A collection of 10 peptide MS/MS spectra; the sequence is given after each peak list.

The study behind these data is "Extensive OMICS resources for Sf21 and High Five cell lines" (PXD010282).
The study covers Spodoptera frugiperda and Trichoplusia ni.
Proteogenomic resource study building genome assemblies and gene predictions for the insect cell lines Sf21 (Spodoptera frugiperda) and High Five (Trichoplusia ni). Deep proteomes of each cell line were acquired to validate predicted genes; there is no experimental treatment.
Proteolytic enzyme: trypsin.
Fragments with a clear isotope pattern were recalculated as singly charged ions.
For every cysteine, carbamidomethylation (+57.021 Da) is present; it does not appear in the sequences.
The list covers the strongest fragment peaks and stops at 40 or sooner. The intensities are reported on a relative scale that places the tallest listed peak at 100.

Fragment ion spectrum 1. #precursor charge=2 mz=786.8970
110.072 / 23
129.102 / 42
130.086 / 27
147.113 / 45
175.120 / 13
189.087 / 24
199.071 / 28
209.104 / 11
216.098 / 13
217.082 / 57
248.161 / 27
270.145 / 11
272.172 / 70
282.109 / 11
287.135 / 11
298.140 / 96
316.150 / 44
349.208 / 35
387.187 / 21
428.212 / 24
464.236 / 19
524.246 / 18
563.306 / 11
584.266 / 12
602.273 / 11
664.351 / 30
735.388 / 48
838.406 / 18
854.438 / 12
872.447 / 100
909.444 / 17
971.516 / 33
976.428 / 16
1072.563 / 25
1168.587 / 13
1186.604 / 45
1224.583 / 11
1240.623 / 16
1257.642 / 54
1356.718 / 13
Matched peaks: 872.447 (y8+); 298.140 (b3-H2O+); 217.082 (b2+); 1257.642 (y12+); 735.388 (y7+); 147.113 (y1+); 1186.604 (y11+); 316.150 (b3+); 129.102 (y1-H2O+); 349.208 (y3+); 971.516 (y9+); 664.351 (y6+); 199.071 (b2-H2O+); 130.086 (y1-NH3+); 248.161 (y2+); 1072.563 (y10+); 189.087 (a2+); 428.212 (y8-NH3++); 110.072 (imm H); 387.187 (b4+); 464.236 (y4+); 838.406 (b8+); 909.444 (b9+); 1240.623 (y12-NH3+); 1168.587 (y11-H2O+); 216.098 (NT internal); 1356.718 (y13+); 854.438 (y8-H2O+); 584.266 (b6-H2O+); 209.104 (HA internal); 602.273 (b6+); 1224.583 (b12+); 287.135 (ANT internal); 563.306 (y5+)
Putative peptide: DTVANTVHATVDTTK (99%)
Elemental formula: C65H109N19O26 | Monoisotopic mass: 1571.7791 Da | Mass error: +0.2 ppm | Explained intensity: 88% | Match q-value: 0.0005

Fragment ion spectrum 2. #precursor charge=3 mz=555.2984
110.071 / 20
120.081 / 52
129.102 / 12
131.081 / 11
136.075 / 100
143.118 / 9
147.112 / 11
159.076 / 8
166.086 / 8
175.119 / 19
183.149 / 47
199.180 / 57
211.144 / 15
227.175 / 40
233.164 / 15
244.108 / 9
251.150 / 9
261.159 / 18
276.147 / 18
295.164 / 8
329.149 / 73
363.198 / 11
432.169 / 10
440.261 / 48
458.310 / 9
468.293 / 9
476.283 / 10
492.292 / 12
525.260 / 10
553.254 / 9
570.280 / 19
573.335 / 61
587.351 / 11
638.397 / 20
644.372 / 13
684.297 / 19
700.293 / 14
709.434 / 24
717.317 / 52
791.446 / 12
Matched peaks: 709.434 (y7+); 110.071 (imm H); 638.397 (y6+); 129.102 (y1-H2O+); 131.081 (a2+); 147.112 (y1+); 468.293 (y4+); 159.076 (b2+)
Putative peptide: GTPIGWDDIAGLHLAK (90%)
Elemental formula: C76H118N20O22 | Monoisotopic mass: 1662.8730 Da | Mass error: +0.2 ppm | Explained intensity: 12% | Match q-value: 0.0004

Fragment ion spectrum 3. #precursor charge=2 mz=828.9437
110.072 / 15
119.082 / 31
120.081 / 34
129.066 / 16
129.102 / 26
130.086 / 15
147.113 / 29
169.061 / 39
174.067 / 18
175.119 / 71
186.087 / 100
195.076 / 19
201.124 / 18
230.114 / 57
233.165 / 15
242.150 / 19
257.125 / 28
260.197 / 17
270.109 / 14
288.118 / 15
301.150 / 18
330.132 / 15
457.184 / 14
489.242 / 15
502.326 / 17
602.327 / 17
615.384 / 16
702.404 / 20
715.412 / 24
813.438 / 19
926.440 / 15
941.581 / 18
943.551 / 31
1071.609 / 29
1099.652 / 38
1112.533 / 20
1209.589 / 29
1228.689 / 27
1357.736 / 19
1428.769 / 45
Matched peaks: 186.087 (b2+); 169.061 (b2-NH3+); 943.551 (y8+); 147.113 (y1+); 1071.609 (y9+); 257.125 (b3+); 129.102 (y1-H2O+); 702.404 (y6+); 813.438 (y7-NH3+); 301.150 (QAT internal); 260.197 (y2+); 502.326 (y4+); 288.118 (ATD internal); 330.132 (AEE internal); 130.086 (y1-NH3+); 270.109 (ATD-H2O internal)
Putative peptide: GQATDIQIQAEEILK (99%)
Elemental formula: C71H121N19O26 | Monoisotopic mass: 1655.8730 Da | Mass error: -0.1 ppm | Explained intensity: 41% | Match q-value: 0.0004

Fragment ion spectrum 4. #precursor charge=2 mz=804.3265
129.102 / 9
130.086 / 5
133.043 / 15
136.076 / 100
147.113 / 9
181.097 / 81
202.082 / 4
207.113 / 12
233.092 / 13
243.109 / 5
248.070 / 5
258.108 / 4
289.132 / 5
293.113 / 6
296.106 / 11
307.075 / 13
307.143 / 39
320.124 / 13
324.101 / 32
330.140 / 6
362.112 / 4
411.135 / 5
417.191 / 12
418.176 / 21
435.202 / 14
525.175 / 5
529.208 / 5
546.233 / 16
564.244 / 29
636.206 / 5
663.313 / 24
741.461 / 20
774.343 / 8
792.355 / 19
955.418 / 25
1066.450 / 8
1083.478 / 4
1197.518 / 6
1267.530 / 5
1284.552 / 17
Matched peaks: 136.076 (imm Y); 307.143 (y2+); 324.101 (b2+); 564.244 (y4+); 955.418 (y7+); 663.313 (y5+); 418.176 (y3-NH3+); 792.355 (y6+); 1284.552 (y10+); 546.233 (y4-H2O+); 133.043 (imm C(cam)); 435.202 (y3+); 417.191 (y3-H2O+); 296.106 (a2+); 147.113 (y1+); 129.102 (y1-H2O+); 774.343 (y6-H2O+); 1066.450 (y8-NH3+); 330.140 (SNQ internal); 1197.518 (y9+); 293.113 (YE internal); 243.109 (NQ internal); 248.070 (CS internal); 411.135 (b3+); 289.132 (y2-H2O+); 130.086 (y1-NH3+); 1267.530 (y10-NH3+); 636.206 (b5-NH3+); 525.175 (b4+); 362.112 (CSN internal); 1083.478 (y8+); 202.082 (SN internal); 258.108 (EQ internal)
Putative peptide: YCSNQYEVEQCK (99%)
Elemental formula: C66H98N18O25S2 | Monoisotopic mass: 1606.6392 Da | Mass error: -0.5 ppm | Explained intensity: 75% | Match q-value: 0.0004

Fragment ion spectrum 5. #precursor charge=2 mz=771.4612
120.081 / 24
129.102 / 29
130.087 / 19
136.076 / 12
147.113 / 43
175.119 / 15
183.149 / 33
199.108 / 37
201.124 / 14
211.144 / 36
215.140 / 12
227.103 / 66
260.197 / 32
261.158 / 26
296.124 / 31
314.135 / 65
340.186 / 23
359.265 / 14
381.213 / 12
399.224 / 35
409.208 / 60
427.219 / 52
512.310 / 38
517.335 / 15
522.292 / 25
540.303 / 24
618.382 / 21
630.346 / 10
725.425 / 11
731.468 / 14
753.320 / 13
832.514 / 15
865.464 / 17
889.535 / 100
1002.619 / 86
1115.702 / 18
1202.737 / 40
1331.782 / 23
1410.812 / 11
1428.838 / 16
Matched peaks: 889.535 (y9+); 1002.619 (y10+); 227.103 (PE internal); 314.135 (PES internal); 409.208 (b4-H2O+); 427.219 (b4+); 147.113 (y1+); 1202.737 (y12+); 512.310 (a5+); 199.108 (PE-CO internal); 211.144 (b2+); 399.224 (a4+); 183.149 (a2+); 260.197 (y2+); 296.124 (PES-H2O internal); 129.102 (y1-H2O+); 522.292 (b5-H2O+); 540.303 (b5+); 1331.782 (y13+); 340.186 (b3+); 618.382 (y6+); 130.087 (y1-NH3+); 1115.702 (y11+); 1428.838 (y14+); 832.514 (y8+); 517.335 (y5+); 359.265 (y3+); 731.468 (y7+); 201.124 (SI internal); 215.140 (TI internal); 1410.812 (y14-H2O+)
Putative peptide: IPESILGTITSAVLK (99%)
Elemental formula: C70H124N16O22 | Monoisotopic mass: 1540.9076 Da | Mass error: +0.2 ppm | Explained intensity: 88% | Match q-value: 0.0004

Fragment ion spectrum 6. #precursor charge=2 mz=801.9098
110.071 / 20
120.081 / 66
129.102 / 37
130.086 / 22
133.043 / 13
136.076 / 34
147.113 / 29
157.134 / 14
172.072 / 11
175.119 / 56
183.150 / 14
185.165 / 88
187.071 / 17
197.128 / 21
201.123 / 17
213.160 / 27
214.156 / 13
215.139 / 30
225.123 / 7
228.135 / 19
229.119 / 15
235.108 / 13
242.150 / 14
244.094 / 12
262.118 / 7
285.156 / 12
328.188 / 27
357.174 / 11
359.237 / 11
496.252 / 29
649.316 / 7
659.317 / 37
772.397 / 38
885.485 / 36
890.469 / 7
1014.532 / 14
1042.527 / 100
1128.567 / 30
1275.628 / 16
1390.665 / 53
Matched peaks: 185.165 (a2+); 120.081 (imm F); 175.119 (y1+); 1390.665 (y11+); 772.397 (y6+); 659.317 (y5+); 885.485 (y7+); 136.076 (imm Y); 1128.567 (y9+); 496.252 (y4+); 213.160 (b2+); 328.188 (b3+); 201.123 (ID-CO internal); 1275.628 (y10+); 229.119 (ID internal); 1014.532 (y8+); 244.094 (NE internal); 357.174 (NEL internal); 262.118 (FN internal)
Putative peptide: VIDFNELLYGYTR (99%)
Elemental formula: C75H111N17O22 | Monoisotopic mass: 1601.8090 Da | Mass error: -2.4 ppm | Explained intensity: 59% | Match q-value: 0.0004

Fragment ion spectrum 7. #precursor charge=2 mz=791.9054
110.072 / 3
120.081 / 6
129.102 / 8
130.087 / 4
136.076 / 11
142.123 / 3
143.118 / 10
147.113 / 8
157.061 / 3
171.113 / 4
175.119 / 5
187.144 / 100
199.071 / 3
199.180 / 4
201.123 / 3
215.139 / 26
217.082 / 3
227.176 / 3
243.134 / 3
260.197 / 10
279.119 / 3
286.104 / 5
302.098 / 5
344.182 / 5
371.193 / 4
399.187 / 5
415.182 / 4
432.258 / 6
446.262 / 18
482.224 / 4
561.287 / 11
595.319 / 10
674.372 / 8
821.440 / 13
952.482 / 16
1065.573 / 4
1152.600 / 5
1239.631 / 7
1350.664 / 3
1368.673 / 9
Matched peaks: 187.144 (a2+); 215.139 (b2+); 446.262 (y4+); 952.482 (y8+); 821.440 (y7+); 561.287 (y5+); 260.197 (y2+); 1368.673 (y12+); 674.372 (y6+); 147.113 (y1+); 129.102 (y1-H2O+); 1239.631 (y11+); 120.081 (imm F); 344.182 (b3+); 302.098 (DGE internal); 1152.600 (y10+); 1065.573 (y9+); 415.182 (IDGE internal); 130.087 (y1-NH3+); 201.123 (SI internal); 279.119 (MF internal); 199.071 (ES-H2O internal); 243.134 (IE internal); 1350.664 (y12-H2O+); 217.082 (ES internal)
Putative peptide: TIESSIMFIDGELK (99%)
Elemental formula: C70H115N15O24S | Monoisotopic mass: 1581.7960 Da | Mass error: +0.1 ppm | Explained intensity: 78% | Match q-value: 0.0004

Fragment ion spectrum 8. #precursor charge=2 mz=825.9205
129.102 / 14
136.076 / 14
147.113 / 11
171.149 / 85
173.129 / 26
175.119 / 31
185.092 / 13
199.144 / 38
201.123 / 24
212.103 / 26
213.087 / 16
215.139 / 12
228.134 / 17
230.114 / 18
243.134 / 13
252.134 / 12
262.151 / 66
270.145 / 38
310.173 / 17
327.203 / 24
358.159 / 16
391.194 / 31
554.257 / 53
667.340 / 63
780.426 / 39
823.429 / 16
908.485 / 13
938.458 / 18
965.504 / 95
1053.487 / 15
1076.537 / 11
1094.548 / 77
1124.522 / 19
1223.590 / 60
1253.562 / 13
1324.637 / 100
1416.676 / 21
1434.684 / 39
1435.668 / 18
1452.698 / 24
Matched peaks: 1324.637 (y11+); 965.504 (y8+); 171.149 (a2+); 1094.548 (y9+); 262.151 (y2+); 667.340 (y5+); 1223.590 (y10+); 554.257 (y4+); 780.426 (y6+); 1434.684 (y12-H2O+); 199.144 (b2+); 391.194 (y3+); 175.119 (y1+); 212.103 (QT-H2O internal); 327.203 (b3+); 1452.698 (y12+); 1435.668 (y12-NH3+); 230.114 (QT internal); 228.134 (VQ internal); 310.173 (b3-NH3+); 136.076 (imm Y); 908.485 (y7+); 1076.537 (y9-H2O+)
Putative peptide: VVQTEEGQILYESR (99%)
Elemental formula: C71H115N19O26 | Monoisotopic mass: 1649.8261 Da | Mass error: +0.2 ppm | Explained intensity: 76% | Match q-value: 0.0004

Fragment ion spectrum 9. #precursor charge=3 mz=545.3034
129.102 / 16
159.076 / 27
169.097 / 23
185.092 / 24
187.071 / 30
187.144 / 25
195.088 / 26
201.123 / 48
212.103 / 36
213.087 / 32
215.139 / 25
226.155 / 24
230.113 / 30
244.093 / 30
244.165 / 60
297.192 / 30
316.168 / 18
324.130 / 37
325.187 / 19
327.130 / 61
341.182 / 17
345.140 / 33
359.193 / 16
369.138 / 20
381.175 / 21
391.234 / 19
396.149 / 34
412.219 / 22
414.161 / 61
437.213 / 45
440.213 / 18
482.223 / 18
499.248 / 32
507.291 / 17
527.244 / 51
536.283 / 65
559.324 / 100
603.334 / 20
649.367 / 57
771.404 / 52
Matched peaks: 559.324 (y5+); 536.283 (b5+); 244.165 (y2+); 649.367 (b6+); 771.404 (y7+); 437.213 (b4+); 324.130 (b3+); 195.088 (b2+); 226.155 (y2-H2O+); 381.175 (PDPA internal); 391.234 (y3+); 325.187 (b6++); 316.168 (PAF internal); 129.102 (y1-H2O+)
Putative peptide: GHELVIITPDPAFPK (99%)
Elemental formula: C77H120N18O21 | Monoisotopic mass: 1632.8875 Da | Mass error: +0.5 ppm | Explained intensity: 42% | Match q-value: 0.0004

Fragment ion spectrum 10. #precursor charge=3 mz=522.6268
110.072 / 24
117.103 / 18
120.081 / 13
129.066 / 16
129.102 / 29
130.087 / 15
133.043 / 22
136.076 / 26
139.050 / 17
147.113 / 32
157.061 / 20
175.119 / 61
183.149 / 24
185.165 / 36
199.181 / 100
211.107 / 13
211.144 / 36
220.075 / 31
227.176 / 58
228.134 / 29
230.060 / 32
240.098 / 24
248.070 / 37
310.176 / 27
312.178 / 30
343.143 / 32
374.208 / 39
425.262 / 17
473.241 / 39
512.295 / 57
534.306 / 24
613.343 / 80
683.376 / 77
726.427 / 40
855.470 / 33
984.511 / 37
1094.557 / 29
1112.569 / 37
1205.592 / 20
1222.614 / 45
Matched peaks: 199.181 (a2+); 613.343 (y5+); 175.119 (y1+); 227.176 (b2+); 512.295 (y4+); 1222.614 (y10-H2O+); 726.427 (y6+); 984.511 (y8+); 1112.569 (y9+); 855.470 (y7+); 312.178 (y2+); 228.134 (VQ internal); 1094.557 (y9-H2O+); 110.072 (imm H); 425.262 (y3+)
Putative peptide: ILVQQEELTSLHR (99%)
Elemental formula: C68H116N20O22 | Monoisotopic mass: 1564.8573 Da | Mass error: +0.8 ppm | Explained intensity: 49% | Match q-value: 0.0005